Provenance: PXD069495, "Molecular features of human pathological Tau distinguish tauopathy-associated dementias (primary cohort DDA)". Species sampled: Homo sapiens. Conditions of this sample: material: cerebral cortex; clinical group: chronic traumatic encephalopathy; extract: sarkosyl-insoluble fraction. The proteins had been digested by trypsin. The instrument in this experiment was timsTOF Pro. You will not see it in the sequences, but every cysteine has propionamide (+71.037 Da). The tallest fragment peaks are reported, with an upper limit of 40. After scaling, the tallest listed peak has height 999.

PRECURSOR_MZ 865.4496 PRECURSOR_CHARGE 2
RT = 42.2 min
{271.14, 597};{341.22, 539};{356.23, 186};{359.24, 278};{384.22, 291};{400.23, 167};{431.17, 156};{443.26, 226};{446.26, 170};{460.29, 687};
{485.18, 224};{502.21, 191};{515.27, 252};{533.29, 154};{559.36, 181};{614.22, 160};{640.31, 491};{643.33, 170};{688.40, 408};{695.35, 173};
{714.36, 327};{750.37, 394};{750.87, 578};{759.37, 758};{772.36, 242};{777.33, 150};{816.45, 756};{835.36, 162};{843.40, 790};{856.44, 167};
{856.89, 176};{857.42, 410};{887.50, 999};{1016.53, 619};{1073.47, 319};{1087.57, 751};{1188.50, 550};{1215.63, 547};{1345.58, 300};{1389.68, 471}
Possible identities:
1. VIQCQAEAQEVTIAR (prob. 99%)
Elemental formula: C72H124N22O25S | Mass error: +1.0 ppm | Explained intensity: 69% | Protein: BRO1 domain-containing protein BROX (BROX, Q5VW32) | Protein's organism: Homo sapiens | Neutral mass: 1728.885 Da | Residues the ladder does not order: V1-I2, I13-R15
Peak assignments:
{271.14, 597} <none>;{341.22, 539} <b3>;{356.23, 186} <none>;{359.24, 278} <y3>;{384.22, 291} <none>;{400.23, 167} <none>;{431.17, 156} <int. QCQ>;{443.26, 226} <y4-NH3>;{446.26, 170} <none>;{460.29, 687} <y4>;
{485.18, 224} <none>;{502.21, 191} <int. QCQA>;{515.27, 252} <b4>;{533.29, 154} <none>;{559.36, 181} <y5>;{614.22, 160} <none>;{640.31, 491} <none>;{643.33, 170} <b5>;{688.40, 408} <y6>;{695.35, 173} <y12(2+)>;
{714.36, 327} <b6>;{750.37, 394} <y13-H2O(2+)>;{750.87, 578} <y13-NH3(2+)>;{759.37, 758} <y13(2+)>;{772.36, 242} <none>;{777.33, 150} <none>;{816.45, 756} <y7>;{835.36, 162} <none>;{843.40, 790} <b7>;{856.44, 167} <prec-H2O(2+)>;
{856.89, 176} <none>;{857.42, 410} <none>;{887.50, 999} <y8>;{1016.53, 619} <y9>;{1073.47, 319} <none>;{1087.57, 751} <y10>;{1188.50, 550} <none>;{1215.63, 547} <y11>;{1345.58, 300} <none>;{1389.68, 471} <y12>